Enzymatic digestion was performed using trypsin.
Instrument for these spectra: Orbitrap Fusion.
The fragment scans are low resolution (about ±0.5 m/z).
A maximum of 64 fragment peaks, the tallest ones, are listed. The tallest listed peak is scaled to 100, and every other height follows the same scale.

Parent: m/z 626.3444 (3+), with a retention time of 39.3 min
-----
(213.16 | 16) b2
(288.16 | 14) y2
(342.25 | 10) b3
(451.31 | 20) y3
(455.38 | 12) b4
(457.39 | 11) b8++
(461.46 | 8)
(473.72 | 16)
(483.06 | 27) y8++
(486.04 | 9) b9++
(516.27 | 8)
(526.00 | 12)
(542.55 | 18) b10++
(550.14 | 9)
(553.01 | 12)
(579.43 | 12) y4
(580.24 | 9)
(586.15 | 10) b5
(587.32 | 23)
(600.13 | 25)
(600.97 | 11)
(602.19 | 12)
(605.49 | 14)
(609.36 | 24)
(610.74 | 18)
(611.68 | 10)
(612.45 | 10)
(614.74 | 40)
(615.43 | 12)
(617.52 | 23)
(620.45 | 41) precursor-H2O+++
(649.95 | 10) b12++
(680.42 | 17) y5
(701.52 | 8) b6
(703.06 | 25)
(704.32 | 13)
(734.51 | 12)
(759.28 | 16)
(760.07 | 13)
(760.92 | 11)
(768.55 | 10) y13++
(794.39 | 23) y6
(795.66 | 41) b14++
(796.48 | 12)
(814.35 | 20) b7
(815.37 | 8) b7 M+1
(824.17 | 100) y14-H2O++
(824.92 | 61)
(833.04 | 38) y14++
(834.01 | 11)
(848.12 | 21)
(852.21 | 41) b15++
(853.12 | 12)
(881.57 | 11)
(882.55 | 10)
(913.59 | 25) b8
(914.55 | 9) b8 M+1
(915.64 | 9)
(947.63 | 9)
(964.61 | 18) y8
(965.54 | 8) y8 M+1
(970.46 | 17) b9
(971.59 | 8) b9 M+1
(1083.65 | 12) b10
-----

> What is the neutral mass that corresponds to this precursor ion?
With 1.00728 as the proton mass, (m/z − 1.00728) × 3 = 1876.011 Da.

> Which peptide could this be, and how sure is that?
VLEIMDLVGLNTQYIR - 99%

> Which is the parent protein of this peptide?
ABC transporter ATP-binding protein (B2M23_13695, A0A1H0VS15), residues 139 to 154.